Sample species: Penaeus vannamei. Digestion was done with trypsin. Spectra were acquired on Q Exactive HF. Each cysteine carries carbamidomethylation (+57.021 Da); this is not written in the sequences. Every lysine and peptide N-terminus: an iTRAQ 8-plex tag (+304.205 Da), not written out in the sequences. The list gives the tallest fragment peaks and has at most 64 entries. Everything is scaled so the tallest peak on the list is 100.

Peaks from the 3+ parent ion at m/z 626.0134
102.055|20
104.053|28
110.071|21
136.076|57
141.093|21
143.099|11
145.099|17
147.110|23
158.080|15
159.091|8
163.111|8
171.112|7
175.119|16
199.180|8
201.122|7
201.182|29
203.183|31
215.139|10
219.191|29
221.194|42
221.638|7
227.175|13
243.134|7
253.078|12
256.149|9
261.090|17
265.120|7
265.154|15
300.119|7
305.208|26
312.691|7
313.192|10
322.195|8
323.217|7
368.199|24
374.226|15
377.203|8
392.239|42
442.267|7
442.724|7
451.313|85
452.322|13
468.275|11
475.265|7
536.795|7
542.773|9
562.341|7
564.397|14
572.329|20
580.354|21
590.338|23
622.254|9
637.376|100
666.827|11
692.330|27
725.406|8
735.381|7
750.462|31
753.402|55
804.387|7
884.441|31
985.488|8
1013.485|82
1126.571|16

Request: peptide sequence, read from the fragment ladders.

The precursor m/z of 626.0134 at charge 3+ translates to a neutral mass of 1875.018 Da.

y series read C-terminus first; origin at water plus a proton (19.018):
y1 451.313: +432.295 = K(+304.21)
y2 580.354: +129.041 = E
y3 637.376: +57.022 = G
y4 750.462: +113.086 = L/I
The whole peptide (MH+) lies 1125.56 above the last y ion, matching a gap of unknown composition

b series, read from the N-terminus, starting from a proton (1.007):
b1 392.239: +391.232 = S with the terminal +304.21
b3 590.338: +198.099 = possibly P + T
b4 753.402: +163.064 = Y
b5 884.441: +131.039 = M
b6 1013.485: +129.044 = E
b7 1126.571: +113.086 = L/I

So far the sequence reads S[198.099]YMELLGEK, with masses in place of the unread parts. I and L are not distinguished.

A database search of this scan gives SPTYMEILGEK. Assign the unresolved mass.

PT accounts for the 198.099 gap (calc. 198.100).
Total: 1875.027 Da calculated, 1875.018 Da from the precursor.

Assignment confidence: near certain, 99%
Peak identities: 451.313 y1 +K, 580.354 y2 +E, 637.376 y3 +G, 750.462 y4 +L, 392.239 b1 +S, 590.338 b3 +PT, 753.402 b4 +Y, 884.441 b5 +M, 1013.485 b6 +E, 1126.571 b7 +I, 572.329 b3-H2O, 735.381 b4-H2O, 562.341 a3, 725.406 a4, 985.488 a6, 171.112 int LG, 199.180 int IL-CO, 215.139 int EI-CO, 227.175 int IL, 243.134 int EI, 261.090 int ME, 102.055 imm E, 104.053 imm M, 136.076 imm Y, 305.208 cleaved tag